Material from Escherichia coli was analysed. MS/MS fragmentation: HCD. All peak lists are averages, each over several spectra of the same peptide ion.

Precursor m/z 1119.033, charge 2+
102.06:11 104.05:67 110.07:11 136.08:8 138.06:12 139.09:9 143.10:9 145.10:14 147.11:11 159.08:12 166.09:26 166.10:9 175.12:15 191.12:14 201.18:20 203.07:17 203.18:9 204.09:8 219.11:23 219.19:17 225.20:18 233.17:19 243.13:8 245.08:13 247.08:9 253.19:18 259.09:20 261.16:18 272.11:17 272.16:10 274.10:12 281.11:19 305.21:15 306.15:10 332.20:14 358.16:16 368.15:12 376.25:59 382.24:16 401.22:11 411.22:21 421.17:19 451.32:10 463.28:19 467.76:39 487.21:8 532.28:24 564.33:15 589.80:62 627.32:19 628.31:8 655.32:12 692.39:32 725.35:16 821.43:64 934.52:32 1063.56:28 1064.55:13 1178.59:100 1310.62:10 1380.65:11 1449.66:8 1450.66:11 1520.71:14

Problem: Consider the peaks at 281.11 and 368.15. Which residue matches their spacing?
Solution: The distance between the peaks is 87.04, which fits the residue mass of serine (S), 87.03.

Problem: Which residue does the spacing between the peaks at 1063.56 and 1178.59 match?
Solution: Delta = 115.03; match: aspartate (D) (residue mass 115.03).

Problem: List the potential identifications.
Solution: {"(+304.21)-ASTQELEDMASALFASDF": 0.99}

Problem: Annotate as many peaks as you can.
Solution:
m/z 102.06: imm. E
m/z 104.05: imm. M
m/z 159.08: internal-AS
m/z 166.09: y(1)
m/z 191.12: internal-FA-28
m/z 203.07: internal-SD
m/z 219.11: internal-FA
m/z 233.17: internal-LF-28
m/z 243.13: internal-EL
m/z 245.08: internal-ED
m/z 247.08: internal-DM
m/z 261.16: internal-LF
m/z 272.16: internal-SAL
m/z 274.10: internal-ASD
m/z 281.11: y(2)
m/z 305.21: tag ion
m/z 306.15: internal-FAS
m/z 332.20: internal-ALF
m/z 358.16: internal-LED
m/z 368.15: y(3)
m/z 376.25: b(1)
m/z 421.17: y(4)-18
m/z 463.28: b(2)
m/z 487.21: internal-ELED
m/z 564.33: b(3)
m/z 692.39: b(4)
m/z 821.43: b(5)
m/z 934.52: b(6)
m/z 1063.56: b(7)
m/z 1064.55: b(7) 13C
m/z 1178.59: b(8)
m/z 1450.66: b(11)-17
m/z 1520.71: b(12)-18